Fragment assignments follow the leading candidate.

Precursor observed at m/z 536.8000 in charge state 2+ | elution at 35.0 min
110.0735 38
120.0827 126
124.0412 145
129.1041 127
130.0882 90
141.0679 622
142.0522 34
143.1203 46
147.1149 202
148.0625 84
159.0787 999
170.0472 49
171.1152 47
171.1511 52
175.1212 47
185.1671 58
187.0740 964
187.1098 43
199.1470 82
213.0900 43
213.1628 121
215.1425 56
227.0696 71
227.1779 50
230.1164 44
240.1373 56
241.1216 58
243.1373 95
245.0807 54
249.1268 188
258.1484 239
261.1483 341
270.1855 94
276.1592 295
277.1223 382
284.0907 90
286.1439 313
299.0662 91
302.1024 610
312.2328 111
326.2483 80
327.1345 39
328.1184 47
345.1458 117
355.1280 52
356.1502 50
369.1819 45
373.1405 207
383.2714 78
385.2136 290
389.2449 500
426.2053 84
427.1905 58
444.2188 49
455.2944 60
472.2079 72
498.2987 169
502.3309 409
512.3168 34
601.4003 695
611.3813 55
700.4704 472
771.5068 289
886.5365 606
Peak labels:
- y1 +K, 147.11
- y2 +E, 276.16
- y3 +L, 389.24
- y4 +I, 502.33
- y5 +V, 601.40
- y6 +V, 700.47
- y7 +A, 771.51
- y8 +D, 886.54
- b2 +GE, 187.07
- b3 +D, 302.10
- b4 +A, 373.14
- b5 +V, 472.21
- y1-H2O, 129.10
- y1-NH3, 130.09
- y2-H2O, 258.15
- b3-H2O, 284.09
- b4-H2O, 355.13
- a2, 159.08
- a4, 345.15
- internal-AV-CO, 143.12
- internal-AV, 171.12
- internal-VV-CO, 171.15
- internal-VI-CO, 185.17
- internal-VV, 199.15
- internal-VI, 213.16
- internal-LE-CO, 215.14
- internal-ED-H2O, 227.07
- internal-IL, 227.18
- internal-LE, 243.14
- internal-ED, 245.08
- internal-AVV, 270.19
- internal-DAV, 286.14
- internal-VVI, 312.23
- internal-VIL, 326.25
- internal-AVVI, 383.27
- internal-DAVV, 385.21
- internal-VILE, 455.29
Putative peptide: GEDAVVILEK
Estimated probability: 99%
Runners-up: n/a
Mods: none
Molecular formula: C47H81N11O17
Protein match: m7GpppX diphosphatase (DCPS, Q96C86)
Organism: Homo sapiens
Measured neutral mass: 1071.585 Da
Order not shown by the fragments: G1-E2

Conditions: Taxon: Homo sapiens. Peptides were fragmented with HCD.